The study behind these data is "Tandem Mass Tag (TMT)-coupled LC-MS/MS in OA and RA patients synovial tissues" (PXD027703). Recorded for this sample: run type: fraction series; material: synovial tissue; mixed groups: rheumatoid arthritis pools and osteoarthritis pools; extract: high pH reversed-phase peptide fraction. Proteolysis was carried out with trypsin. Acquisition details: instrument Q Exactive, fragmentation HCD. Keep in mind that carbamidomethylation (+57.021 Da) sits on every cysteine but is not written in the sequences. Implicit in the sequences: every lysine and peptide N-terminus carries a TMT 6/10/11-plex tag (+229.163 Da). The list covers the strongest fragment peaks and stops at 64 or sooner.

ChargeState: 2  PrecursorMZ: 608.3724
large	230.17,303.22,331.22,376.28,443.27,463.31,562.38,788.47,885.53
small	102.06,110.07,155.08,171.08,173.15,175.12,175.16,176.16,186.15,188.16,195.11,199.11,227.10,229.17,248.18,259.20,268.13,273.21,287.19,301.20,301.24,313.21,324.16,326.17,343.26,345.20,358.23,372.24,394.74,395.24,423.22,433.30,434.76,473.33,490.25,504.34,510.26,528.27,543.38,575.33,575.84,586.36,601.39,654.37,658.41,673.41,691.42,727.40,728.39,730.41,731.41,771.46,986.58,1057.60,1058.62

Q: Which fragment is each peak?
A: y1 at 376.28; y2 at 463.31; y3 at 562.38; y4 at 691.42; y5 at 788.47; y5 2+ at 394.74; y6 at 885.53; y6 2+ at 443.27; b1 at 331.22; b4 at 654.37; y4-H2O at 673.41; y6-NH3 2+ at 434.76; a1 at 303.22; int(PP) at 195.11; int(PE-CO) at 199.11; int(PE) at 227.10; int(PPE) at 324.16; int(PEV) at 326.17; int(PPEV) at 423.22; int(PPEVS) at 510.26; E immonium at 102.06; cleaved tag at 230.17

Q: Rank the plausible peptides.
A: {"TPPEVSK": 0.99}